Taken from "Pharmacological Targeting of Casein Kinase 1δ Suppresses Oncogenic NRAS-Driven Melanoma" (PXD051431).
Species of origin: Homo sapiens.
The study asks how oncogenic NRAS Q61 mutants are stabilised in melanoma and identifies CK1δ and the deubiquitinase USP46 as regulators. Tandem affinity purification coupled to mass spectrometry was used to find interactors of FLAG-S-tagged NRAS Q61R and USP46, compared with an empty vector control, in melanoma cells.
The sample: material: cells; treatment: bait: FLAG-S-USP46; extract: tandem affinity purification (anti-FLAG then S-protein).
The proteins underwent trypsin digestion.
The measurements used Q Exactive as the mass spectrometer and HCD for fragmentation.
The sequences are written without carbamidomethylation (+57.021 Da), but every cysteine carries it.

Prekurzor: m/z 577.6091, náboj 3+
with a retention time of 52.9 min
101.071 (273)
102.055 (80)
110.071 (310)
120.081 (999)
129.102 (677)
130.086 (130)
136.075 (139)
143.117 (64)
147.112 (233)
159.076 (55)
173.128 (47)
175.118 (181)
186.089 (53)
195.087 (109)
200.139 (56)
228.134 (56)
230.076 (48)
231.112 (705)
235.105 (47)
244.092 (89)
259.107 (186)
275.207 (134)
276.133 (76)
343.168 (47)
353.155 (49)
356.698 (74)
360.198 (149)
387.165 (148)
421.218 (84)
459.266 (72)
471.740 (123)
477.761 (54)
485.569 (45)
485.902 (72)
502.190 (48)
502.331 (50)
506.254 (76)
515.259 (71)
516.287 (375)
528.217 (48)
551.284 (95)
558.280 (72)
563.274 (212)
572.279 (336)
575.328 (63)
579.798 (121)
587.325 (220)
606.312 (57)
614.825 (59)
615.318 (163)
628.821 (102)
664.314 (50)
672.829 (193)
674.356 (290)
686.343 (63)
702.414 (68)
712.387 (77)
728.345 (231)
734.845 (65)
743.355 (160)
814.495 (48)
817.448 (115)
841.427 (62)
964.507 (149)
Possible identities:
1. [Gln->pyro-Glu]-QFQDAGHFDAENIKK (secure)
Share of listed intensity explained: 58%
Backbone bonds with an ion: 10 of 14
Protein: Spectrin alpha chain, non-erythrocytic 1 (SPTAN1, Q13813)
Protein's organism: Homo sapiens
Residues the ladder does not order: Q1-F2, F8-D9, A10-E11, N12-I13
Ions assigned: 147.112 [y1+] | 275.207 [y2+] | 502.331 [y4+] | 702.414 [y6+] | 964.507 [y8+] | 551.284 [y9++] | 579.798 [y10++] | 615.318 [y11++] | 672.829 [y12++] | 259.107 [b2+] | 387.165 [b3+] | 502.190 [b4+] | 129.102 [y1-H2O+] | 130.086 [y1-NH3+] | 606.312 [y11-H2O++] | 664.314 [y12-NH3++] | 728.345 [y13-NH3++] | 231.112 [a2+] | 195.087 [GH internal] | 200.139 [NI-CO internal] | 228.134 [NI internal] | 244.092 [QD internal] | 276.133 [FQ internal] | 101.071 [Q immonium] | 102.055 [E immonium] | 110.071 [H immonium] | 120.081 [F immonium]